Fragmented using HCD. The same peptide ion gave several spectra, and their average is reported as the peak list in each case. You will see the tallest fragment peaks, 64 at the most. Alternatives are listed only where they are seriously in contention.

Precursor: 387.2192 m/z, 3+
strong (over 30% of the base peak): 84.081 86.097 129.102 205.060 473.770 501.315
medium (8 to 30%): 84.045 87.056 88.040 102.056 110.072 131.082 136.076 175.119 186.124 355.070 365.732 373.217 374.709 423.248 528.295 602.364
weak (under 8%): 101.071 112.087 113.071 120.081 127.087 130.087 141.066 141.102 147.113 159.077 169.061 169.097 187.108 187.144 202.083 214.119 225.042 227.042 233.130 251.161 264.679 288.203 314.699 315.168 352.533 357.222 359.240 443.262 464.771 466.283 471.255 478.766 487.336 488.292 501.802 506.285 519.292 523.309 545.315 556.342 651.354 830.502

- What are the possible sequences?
  NVTDKDKALR
How sure: near certain

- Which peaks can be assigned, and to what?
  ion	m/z
immonium L/I	86.097
y8^2	473.770
immonium K-NH3	84.081
a2	186.124
y1	175.119
y5	602.364
immonium D	88.040
a1	87.056
y6^2	365.732
y7^2	423.248
y9^2	523.309
y3	359.240
y4	487.336
int(KDKA)	443.262
y2	288.203
b3	315.168
immonium R-NH3	112.087
b2	214.119
y6-NH3^2	357.222

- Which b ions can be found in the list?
  b2 and b3.

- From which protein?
  Ubiquinone/menaquinone biosynthesis C-methyltransferase UbiE (ubiE, P0A887), residues 145 to 154.

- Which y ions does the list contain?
  y1, y2, y3, y4, y5, y6, y7, y8 and y9.